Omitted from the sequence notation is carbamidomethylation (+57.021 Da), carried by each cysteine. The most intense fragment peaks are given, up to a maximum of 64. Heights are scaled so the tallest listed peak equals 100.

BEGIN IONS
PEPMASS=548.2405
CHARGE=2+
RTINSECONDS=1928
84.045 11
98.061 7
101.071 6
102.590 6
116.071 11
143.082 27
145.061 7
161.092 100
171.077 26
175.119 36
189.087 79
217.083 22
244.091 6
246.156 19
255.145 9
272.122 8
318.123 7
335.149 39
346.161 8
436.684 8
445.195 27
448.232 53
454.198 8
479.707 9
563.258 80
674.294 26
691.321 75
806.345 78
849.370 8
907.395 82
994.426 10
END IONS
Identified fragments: 175.119 (y1 +R) | 335.149 (y2 +C) | 448.232 (y3 +L) | 563.258 (y4 +D) | 691.321 (y5 +Q) | 346.161 (y5^2+) | 806.345 (y6 +D) | 907.395 (y7 +T) | 454.198 (y7^2+) | 994.426 (y8 +S) | 189.087 (b2 +TS) | 318.123 (y2-NH3) | 674.294 (y5-NH3) | 445.195 (y7-H2O^2+) | 171.077 (b2-H2O) | 272.122 (b3-H2O) | 161.092 (a2) | 217.083 (int(TD)) | 244.091 (int(DQ)) | 84.045 (immonium Q-NH3) | 101.071 (immonium Q)
Suggested sequence: TSTDQDLCR (very strong)
Molecular formula: C41H70N14O19S | Precursor mass error: +0.2 ppm | Intensity explained: 88% | Backbone bonds with an ion: 8 of 8 | Taxon: Pseudomonas aeruginosa

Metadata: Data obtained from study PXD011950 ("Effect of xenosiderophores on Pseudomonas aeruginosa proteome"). Species sampled: Pseudomonas aeruginosa PAO1. The enzyme used for digestion was trypsin. Acquisition was done on Q Exactive.